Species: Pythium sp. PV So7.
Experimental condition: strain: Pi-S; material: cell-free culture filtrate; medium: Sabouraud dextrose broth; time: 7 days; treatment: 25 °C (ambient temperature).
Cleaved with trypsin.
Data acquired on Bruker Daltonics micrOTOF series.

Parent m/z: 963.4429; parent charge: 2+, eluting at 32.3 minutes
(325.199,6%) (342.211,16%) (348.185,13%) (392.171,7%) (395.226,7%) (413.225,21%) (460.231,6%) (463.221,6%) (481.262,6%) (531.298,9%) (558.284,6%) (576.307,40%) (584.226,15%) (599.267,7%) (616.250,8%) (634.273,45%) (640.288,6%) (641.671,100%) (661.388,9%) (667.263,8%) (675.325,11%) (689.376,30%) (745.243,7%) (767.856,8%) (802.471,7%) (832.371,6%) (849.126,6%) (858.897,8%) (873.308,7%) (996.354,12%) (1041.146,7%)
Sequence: DLIAYLIQSC(cam)DPSNTSE
Reliability: probable
Other contenders: nothing close
Calculated mass: 1924.8724 Da; Intensity explained: 36%; Backbone bonds with an ion: 5 of 16; Order not fixed by the main ion series: D1-Y5, S9-D11, P12-E17
Matched peaks:
(325.199,6%)[unknown] (342.211,16%)[unknown] (348.185,13%)[unknown] (392.171,7%)[unknown] (395.226,7%)[b4-H2O] (413.225,21%)[unknown] (460.231,6%)[unknown] (463.221,6%)[unknown] (481.262,6%)[unknown] (531.298,9%)[unknown] (558.284,6%)[b5-H2O] (576.307,40%)[b5] (584.226,15%)[unknown] (599.267,7%)[unknown] (616.250,8%)[y6-H2O] (634.273,45%)[y6] (640.288,6%)[unknown] (641.671,100%)[unknown] (661.388,9%)[a6] (667.263,8%)[unknown] (675.325,11%)[unknown] (689.376,30%)[b6] (745.243,7%)[unknown] (767.856,8%)[unknown] (802.471,7%)[b7] (832.371,6%)[unknown] (849.126,6%)[unknown] (858.897,8%)[unknown] (873.308,7%)[unknown] (996.354,12%)[y9] (1041.146,7%)[unknown]